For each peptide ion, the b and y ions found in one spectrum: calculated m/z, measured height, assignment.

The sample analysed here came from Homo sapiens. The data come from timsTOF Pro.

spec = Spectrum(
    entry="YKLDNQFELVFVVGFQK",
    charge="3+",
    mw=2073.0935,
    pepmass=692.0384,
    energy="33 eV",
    x=np.array([923.53, 824.47, 699.36, 677.40, 578.33, 576.29, 479.26]),
    rel_int=np.array([755, 523, 999, 256, 116, 465, 534]),
    annotation=["y8+", "y7+", "b11++", "y6+", "y5+", "b9++", "y4+"]
)

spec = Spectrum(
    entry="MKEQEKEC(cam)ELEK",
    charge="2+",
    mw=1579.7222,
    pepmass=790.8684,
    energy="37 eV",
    x=np.array([1321.59, 1305.58, 1192.55, 1064.49, 935.45, 903.42, 807.36, 774.38, 678.31, 646.29, 517.24, 389.19]),
    rel_int=np.array([343, 820, 522, 328, 865, 999, 164, 537, 164, 418, 149, 910]),
    annotation=["y10+", "b10+", "y9+", "y8+", "y7+", "b7+", "y6+", "b6+", "y5+", "b5+", "b4+", "b3+"]
)

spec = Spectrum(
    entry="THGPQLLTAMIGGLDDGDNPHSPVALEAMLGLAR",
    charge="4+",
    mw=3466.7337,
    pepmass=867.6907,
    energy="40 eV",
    x=np.array([1277.67, 1248.10, 1240.71, 1209.61, 1163.62, 1153.07, 1124.55, 1050.54, 1039.50, 981.99, 973.55, 924.48, 919.50, 860.47, 848.46, 838.45, 747.41, 731.42, 660.39, 639.34, 634.33, 572.33, 529.35, 525.77, 460.25, 424.73, 416.26]),
    rel_int=np.array([999, 569, 116, 848, 534, 302, 627, 500, 976, 267, 256, 500, 848, 383, 395, 116, 302, 349, 407, 139, 256, 500, 627, 743, 465, 813, 244]),
    annotation=["b13+", "b25++", "y12+", "y24++", "b11+", "y23++", "y22++", "b10+", "y20++", "y19++", "y9+", "y18++", "b9+", "y8+", "b8+", "y16++", "b7+", "y7+", "y6+", "b13++", "b6+", "y11++", "y5+", "b10++", "b9++", "b8++", "y4+"]
)

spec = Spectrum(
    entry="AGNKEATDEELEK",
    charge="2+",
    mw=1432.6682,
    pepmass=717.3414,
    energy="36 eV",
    x=np.array([1191.57, 1158.53, 1063.48, 1045.44, 934.44, 916.40, 863.40, 787.36, 762.35, 672.33, 647.32, 571.28, 518.28, 500.25, 389.24, 371.20, 276.16]),
    rel_int=np.array([500, 400, 644, 533, 122, 488, 577, 522, 599, 377, 511, 389, 233, 999, 655, 511, 666]),
    annotation=["y10+", "b11+", "y9+", "b10+", "y8+", "b9+", "y7+", "b8+", "y6+", "b7+", "y5+", "b6+", "y4+", "b5+", "y3+", "b4+", "y2+"]
)

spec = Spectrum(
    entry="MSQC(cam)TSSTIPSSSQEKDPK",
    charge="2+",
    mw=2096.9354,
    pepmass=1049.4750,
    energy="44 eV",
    x=np.array([1215.62, 1102.54, 996.41, 918.45, 883.33, 831.42, 782.28, 744.39, 695.25, 616.33, 507.17, 487.29, 244.17]),
    rel_int=np.array([203, 779, 203, 390, 254, 474, 660, 542, 186, 863, 626, 999, 779]),
    annotation=["y11+", "y10+", "b9+", "y8+", "b8+", "y7+", "b7+", "y6+", "b6+", "y5+", "b4+", "y4+", "y2+"]
)

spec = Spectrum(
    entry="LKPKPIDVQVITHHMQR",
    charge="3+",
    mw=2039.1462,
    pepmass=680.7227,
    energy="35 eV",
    x=np.array([1363.69, 1248.66, 1149.59, 1118.69, 1021.54, 1019.62, 922.47, 899.99, 891.57, 851.46, 809.38, 792.50, 787.42, 738.89, 735.45, 708.34, 682.35, 677.47, 666.92, 624.84, 575.30, 571.28, 564.39, 559.85, 510.32, 461.74, 446.29, 434.22, 405.20, 354.67, 339.24, 303.18, 286.14, 242.19]),
    rel_int=np.array([188, 74, 120, 37, 61, 129, 283, 455, 181, 166, 627, 218, 999, 280, 117, 387, 609, 101, 34, 111, 166, 350, 126, 221, 295, 197, 184, 221, 86, 191, 126, 132, 230, 126]),
    annotation=["y11+", "y10+", "y9+", "b10+", "y8+", "b9+", "y7+", "y15++", "b8+", "y14++", "y6+", "b7+", "y13++", "y12++", "b13++", "y5+", "y11++", "b6+", "b12++", "y10++", "y9++", "y4+", "b5+", "b10++", "b9++", "y7++", "b8++", "y3+", "y6++", "y5++", "b3+", "y2+", "y4++", "b2+"]
)

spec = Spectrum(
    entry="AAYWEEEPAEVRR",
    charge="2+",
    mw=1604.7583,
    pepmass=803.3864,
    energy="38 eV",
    x=np.array([1300.63, 879.35, 856.46, 750.31, 727.42, 621.27, 492.22, 430.29, 306.14]),
    rel_int=np.array([276, 762, 145, 145, 131, 539, 145, 999, 381]),
    annotation=["y10+", "b7+", "y7+", "b6+", "y6+", "b5+", "b4+", "y3+", "b3+"]
)

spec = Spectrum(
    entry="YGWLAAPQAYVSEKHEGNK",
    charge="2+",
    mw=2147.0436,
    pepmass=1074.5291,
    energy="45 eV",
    x=np.array([1486.73, 1261.62, 1220.61, 958.48, 928.45, 841.42, 712.37, 662.33, 591.29, 520.26, 447.22, 407.17, 261.16]),
    rel_int=np.array([364, 351, 283, 594, 675, 810, 851, 648, 999, 149, 688, 351, 500]),
    annotation=["y13+", "y11+", "b11+", "b9+", "y8+", "y7+", "y6+", "b6+", "b5+", "b4+", "y4+", "b3+", "y2+"]
)

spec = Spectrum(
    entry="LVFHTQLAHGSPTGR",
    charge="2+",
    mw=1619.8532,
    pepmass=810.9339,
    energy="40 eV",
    x=np.array([1261.64, 1191.63, 1124.58, 1104.59, 1047.57, 1023.53, 910.51, 895.47, 839.48, 782.39, 726.39, 711.35, 598.33, 574.29, 517.27, 497.29, 430.24, 360.23, 232.14]),
    rel_int=np.array([230, 192, 70, 70, 64, 352, 314, 461, 468, 852, 314, 858, 864, 935, 423, 532, 999, 480, 147]),
    annotation=["y12+", "b11+", "y11+", "b10+", "b9+", "y10+", "b8+", "y9+", "b7+", "y8+", "b6+", "y7+", "b5+", "y6+", "y5+", "b4+", "y4+", "b3+", "y2+"]
)

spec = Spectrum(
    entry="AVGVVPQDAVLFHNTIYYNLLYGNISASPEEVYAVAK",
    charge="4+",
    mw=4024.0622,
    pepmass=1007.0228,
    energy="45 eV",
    x=np.array([1534.77, 1477.75, 1250.63, 1246.15, 1164.62, 1163.59, 1108.08, 1092.56, 1051.54, 1005.53, 994.52, 908.47, 779.43, 767.89, 766.41, 625.82, 582.30, 551.32, 546.78, 503.27, 426.27, 390.22, 388.26, 327.20, 317.22, 228.13]),
    rel_int=np.array([476, 267, 488, 639, 116, 244, 453, 256, 337, 244, 593, 139, 128, 639, 372, 441, 290, 256, 755, 523, 999, 569, 593, 767, 534, 697]),
    annotation=["y15+", "y14+", "y12+", "b22++", "b21++", "y11+", "b20++", "y10+", "b19++", "y9+", "b18++", "y8+", "y7+", "y15++", "b8+", "y12++", "y11++", "y5+", "y10++", "y9++", "b5+", "y7++", "y4+", "b4+", "y3+", "b3+"]
)

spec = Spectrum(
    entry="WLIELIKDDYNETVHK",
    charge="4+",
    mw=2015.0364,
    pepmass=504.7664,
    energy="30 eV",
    x=np.array([1361.67, 1248.59, 1120.49, 890.44, 858.94, 817.41, 802.40, 737.88, 727.37, 613.33, 560.75, 542.30, 506.30, 484.29, 413.25, 383.24, 300.17, 284.17]),
    rel_int=np.array([655, 344, 241, 999, 586, 276, 356, 517, 896, 804, 712, 253, 574, 253, 517, 597, 115, 700]),
    annotation=["y11+", "y10+", "y9+", "y7+", "y14++", "b13++", "y13++", "y12++", "y6+", "y5+", "y9++", "b4+", "b8++", "y4+", "b3+", "y3+", "b2+", "y2+"]
)

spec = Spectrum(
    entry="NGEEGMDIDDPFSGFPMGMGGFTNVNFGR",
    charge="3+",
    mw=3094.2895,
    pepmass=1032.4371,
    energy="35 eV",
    x=np.array([1464.56, 1407.54, 1256.58, 1125.49, 1076.38, 1068.52, 1010.46, 961.94, 961.36, 846.33, 742.84, 733.25, 628.80, 618.22, 592.32, 493.25]),
    rel_int=np.array([234, 343, 328, 328, 999, 203, 640, 250, 687, 406, 843, 375, 796, 375, 905, 406]),
    annotation=["b14+", "b13+", "y12+", "y21++", "b10+", "y10+", "y19++", "y18++", "b9+", "b8+", "y14++", "b7+", "y12++", "b6+", "y5+", "y4+"]
)

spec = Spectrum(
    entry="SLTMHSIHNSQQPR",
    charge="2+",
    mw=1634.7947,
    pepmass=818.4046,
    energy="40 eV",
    x=np.array([1334.64, 1203.60, 1066.54, 979.51, 907.45, 866.42, 770.39, 729.36, 657.30, 615.32, 570.27, 528.29, 433.21, 400.23, 302.17, 272.17, 201.12]),
    rel_int=np.array([315, 552, 355, 631, 828, 802, 618, 999, 999, 565, 631, 579, 131, 697, 276, 841, 894]),
    annotation=["y11+", "y10+", "y9+", "y8+", "b8+", "y7+", "b7+", "y6+", "b6+", "y5+", "b5+", "y4+", "b4+", "y3+", "b3+", "y2+", "b2+"]
)

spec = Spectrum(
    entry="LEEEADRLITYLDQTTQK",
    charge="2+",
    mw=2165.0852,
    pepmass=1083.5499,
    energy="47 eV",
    x=np.array([996.50, 720.35, 605.33, 501.22, 477.27]),
    rel_int=np.array([389, 721, 759, 999, 222]),
    annotation=["y8+", "y6+", "y5+", "b4+", "y4+"]
)